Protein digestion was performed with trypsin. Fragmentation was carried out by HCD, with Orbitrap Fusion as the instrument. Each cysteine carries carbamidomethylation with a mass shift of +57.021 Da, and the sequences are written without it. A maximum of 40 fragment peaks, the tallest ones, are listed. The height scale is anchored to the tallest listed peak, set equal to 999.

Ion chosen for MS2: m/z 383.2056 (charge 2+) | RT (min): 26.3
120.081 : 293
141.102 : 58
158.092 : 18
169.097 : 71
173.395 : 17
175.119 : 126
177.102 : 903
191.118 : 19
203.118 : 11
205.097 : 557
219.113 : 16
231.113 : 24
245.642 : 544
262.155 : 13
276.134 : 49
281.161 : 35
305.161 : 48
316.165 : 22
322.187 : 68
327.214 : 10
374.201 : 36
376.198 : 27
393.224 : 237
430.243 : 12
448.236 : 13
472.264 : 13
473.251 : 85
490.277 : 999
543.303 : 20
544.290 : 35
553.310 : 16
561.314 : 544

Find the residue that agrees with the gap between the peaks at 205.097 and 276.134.
The gap comes to 71.037. The residue that fits is alanine (A), residue mass 71.037.

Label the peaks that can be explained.
y1 +R at 175.119 | y2 +F at 322.187 | y3 +A at 393.224 | y4 +P at 490.277 | y4++ at 245.642 | y5 +A at 561.314 | y5++ at 281.161 | b2 +GF at 205.097 | b3 +A at 276.134 | y1-NH3 at 158.092 | y2-NH3 at 305.161 | y3-NH3 at 376.198 | y4-H2O at 472.264 | y4-NH3 at 473.251 | y5-NH3 at 544.290 | a2 at 177.102 | parent-H2O++ at 374.201 | int. AP-CO at 141.102 | int. AP at 169.097 | int. FA-CO at 191.118 | int. FA at 219.113 | int. FAP at 316.165 | Imm-F at 120.081

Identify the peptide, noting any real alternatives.
GFAPAFR
Reliability: very strong

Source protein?
Bacterial proteasome activator (FEAC_21080, A0A0D8FSK4), residues 93 to 99.

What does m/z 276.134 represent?
m/z 276.134 is identified as b3, representing the first 3 residues (GFA), charge 1+.